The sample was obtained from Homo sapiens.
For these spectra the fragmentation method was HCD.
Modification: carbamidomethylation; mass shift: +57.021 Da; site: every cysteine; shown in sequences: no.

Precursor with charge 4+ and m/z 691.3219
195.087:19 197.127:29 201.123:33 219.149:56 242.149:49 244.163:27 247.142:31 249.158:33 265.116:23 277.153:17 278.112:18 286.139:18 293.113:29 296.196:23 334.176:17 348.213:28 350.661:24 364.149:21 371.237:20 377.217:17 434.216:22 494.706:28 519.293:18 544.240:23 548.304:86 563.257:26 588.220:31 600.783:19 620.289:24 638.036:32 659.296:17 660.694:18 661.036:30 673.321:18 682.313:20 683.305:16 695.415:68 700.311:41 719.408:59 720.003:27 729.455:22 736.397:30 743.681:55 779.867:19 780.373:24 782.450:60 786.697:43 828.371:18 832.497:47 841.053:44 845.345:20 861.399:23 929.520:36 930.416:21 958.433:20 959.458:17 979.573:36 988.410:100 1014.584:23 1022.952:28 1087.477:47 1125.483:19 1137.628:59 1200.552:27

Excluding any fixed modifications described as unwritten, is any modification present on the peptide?
No modifications to list.

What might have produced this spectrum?
AGLYEAIADHYMQVLVCQHECVR
Conf.: 0.99
Close rivals: n/a

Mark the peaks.
242.149 [b3], 334.176 [internal-GLY], 350.661 [y5²⁺], 364.149 [internal-YEA], 434.216 [y3], 494.706 [y7²⁺], 544.240 [y8²⁺], 563.257 [y4], 600.783 [y9²⁺], 620.289 [y14³⁺], 659.296 [b12-H2O²⁺], 682.313 [y16³⁺], 683.305 [y5-NH3], 700.311 [y5], 720.003 [y17³⁺], 743.681 [y18³⁺], 779.867 [y12²⁺], 780.373 [y12²⁺ iso1], 786.697 [y19³⁺], 828.371 [y6], 841.053 [y20³⁺], 861.399 [y13²⁺], 959.458 [b17-NH3²⁺], 988.410 [y7], 1022.952 [y16²⁺], 1087.477 [y8], 1200.552 [y9]

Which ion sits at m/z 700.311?
The ion observed at m/z 700.311 is y5. It represents the last 5 residues (HECVR), charge 1+.

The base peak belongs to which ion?
Identity of m/z 988.410: y7 - the last 7 residues (CQHECVR), charge 1+.